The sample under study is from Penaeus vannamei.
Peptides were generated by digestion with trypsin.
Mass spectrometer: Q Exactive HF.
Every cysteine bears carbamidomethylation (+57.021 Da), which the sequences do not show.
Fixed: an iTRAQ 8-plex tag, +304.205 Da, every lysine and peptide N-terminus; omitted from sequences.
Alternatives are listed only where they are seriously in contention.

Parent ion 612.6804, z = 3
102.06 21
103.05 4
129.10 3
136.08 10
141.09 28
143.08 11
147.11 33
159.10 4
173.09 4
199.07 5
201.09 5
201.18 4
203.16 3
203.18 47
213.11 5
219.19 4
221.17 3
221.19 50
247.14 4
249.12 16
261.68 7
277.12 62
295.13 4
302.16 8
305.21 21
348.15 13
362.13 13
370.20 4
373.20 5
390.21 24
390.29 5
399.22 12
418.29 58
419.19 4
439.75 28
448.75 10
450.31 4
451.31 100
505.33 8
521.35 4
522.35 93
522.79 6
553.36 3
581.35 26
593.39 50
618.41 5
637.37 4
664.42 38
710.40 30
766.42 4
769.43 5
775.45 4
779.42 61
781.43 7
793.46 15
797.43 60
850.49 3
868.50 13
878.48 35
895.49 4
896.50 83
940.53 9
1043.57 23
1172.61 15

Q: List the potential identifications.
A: LYDTVFEAAAK (99%)

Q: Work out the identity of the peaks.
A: E immonium 102.06, Y immonium 136.08, internal-AA 143.08, internal-EA-28 173.09, internal-EA 201.09, internal-FE-28 249.12, y2^2+ 261.68, internal-FE 277.12, internal-FEA 348.15, a1 390.29, b1 418.29, y1 451.31, y2-17 505.33, y2 522.35, a2 553.36, b2 581.35, y3 593.39, y4 664.42, y5-18 775.45, b4-18 779.42, y5 793.46, b4 797.43, a5 868.50, b5-18 878.48, b5 896.50, y6 940.53, b6 1043.57, b7 1172.61

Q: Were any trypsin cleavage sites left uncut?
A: It has none.

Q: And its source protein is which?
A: Aminopeptidase NAALADL1 (C7M84_003070, A0A423TP75), residues 447 to 457.

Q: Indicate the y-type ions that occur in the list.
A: y1, y2, y3, y4, y5 and y6.